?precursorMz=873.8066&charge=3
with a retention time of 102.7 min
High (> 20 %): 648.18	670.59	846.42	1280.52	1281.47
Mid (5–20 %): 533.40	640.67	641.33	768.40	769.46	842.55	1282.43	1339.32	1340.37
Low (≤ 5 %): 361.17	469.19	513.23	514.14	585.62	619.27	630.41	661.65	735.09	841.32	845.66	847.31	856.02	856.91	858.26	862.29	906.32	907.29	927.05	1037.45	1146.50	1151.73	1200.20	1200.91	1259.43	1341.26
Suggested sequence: [+229.1629]-VPSALAPASQEPPPAASAEADGK[+229.1629]
Posterior probability: 90%
Modifications: a TMT 6/10/11-plex tag on the N-terminus and a TMT 6/10/11-plex tag on K23
Chemical formula: C109[13C]8H189N27[15N]2O38
Intensity explained: 49%
Bond coverage: 7 of 22
Protein: Dynamin-1-like protein (Dnm1l, Q8K1M6)
Location: 536-558
Precursor neutral mass: 2618.398 Da
Residues whose order the peaks leave open: V1-S3, A4-A6, P7-A8, S9-Q10, P12-A16, S17-E19, A20-K23
Identified fragments:
* 513.23 = b3
* 619.27 = y4
* 641.33 = b11^2
* 670.59 = y12^2
* 735.09 = y13^2
* 768.40 = b6
* 769.46 = b6 13C
* 842.55 = y15^2
* 906.32 = y7
* 1151.73 = b10
* 1280.52 = b11
* 1339.32 = y12

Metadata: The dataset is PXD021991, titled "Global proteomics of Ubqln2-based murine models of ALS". The study covers Homo sapiens and Mus musculus. Sample conditions: material: hippocampus; tmt channels: Ubqln2 knockout and wild type littermates mixed; method: TMT10-plex SPS-MS3, Orbitrap Fusion; fraction: 4. The peptides come from proteins digested with trypsin. Ion dissociation was performed by CID. Low-resolution MS/MS; allow 0.5 m/z on fragment masses.